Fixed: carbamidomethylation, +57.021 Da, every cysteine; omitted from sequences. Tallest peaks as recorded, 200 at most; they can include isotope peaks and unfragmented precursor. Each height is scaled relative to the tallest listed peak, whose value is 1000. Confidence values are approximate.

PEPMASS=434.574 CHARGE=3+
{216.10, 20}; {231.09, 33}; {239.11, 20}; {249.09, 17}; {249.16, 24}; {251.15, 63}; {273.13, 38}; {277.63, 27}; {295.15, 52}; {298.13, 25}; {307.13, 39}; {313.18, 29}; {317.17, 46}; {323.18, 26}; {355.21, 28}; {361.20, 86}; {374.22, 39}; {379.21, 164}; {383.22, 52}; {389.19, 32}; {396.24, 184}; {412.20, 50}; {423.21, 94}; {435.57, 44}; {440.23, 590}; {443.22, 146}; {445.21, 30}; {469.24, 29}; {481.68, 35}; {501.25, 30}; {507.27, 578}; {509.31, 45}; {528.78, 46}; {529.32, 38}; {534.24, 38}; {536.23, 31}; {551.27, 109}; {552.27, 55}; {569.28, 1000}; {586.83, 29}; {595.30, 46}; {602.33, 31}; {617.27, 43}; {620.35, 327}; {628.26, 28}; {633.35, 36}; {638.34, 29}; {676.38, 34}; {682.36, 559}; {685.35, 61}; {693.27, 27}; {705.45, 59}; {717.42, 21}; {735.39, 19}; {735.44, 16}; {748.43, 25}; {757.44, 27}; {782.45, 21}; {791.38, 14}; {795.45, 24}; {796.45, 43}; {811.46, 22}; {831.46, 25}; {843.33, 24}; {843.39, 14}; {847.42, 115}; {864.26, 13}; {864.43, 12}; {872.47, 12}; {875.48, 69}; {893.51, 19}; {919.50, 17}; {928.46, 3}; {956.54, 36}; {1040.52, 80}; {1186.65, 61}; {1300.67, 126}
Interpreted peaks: [(569.28, "y5"), (440.23, "y4"), (507.27, "b4"), (682.36, "y6"), (620.35, "b5"), (379.21, "b3"), (551.27, "y5-18"), (423.21, "y4-17"), (361.20, "b3-18"), (251.15, "b2"), (383.22, "y3"), (295.15, "y2-17"), (602.33, "b5-18"), (795.45, "y7"), (919.50, "b8")]
Top candidate: HLQQLIEGAHR
Confidence: 99%
Also possible: n/a
Mods: none
Theoretical neutral mass: 1300.7000 Da
Protein match: Nesprin-1 (SYNE1, Q8NF91)
Position in protein: 5749-5759
Organism: Homo sapiens
Stretches of unproven order: H1-L2, A9-R11

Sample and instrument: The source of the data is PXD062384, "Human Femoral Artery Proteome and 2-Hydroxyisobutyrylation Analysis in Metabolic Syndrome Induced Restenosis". Sample source (organism): Homo sapiens. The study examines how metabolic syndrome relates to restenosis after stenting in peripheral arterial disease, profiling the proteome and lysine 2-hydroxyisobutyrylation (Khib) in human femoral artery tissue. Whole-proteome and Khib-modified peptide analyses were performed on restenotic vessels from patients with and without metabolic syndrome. Digestion was done with trypsin. Analysis was carried out on timsTOF Pro. Fragment peaks have been charge-reduced to 1+ wherever their charge could be determined.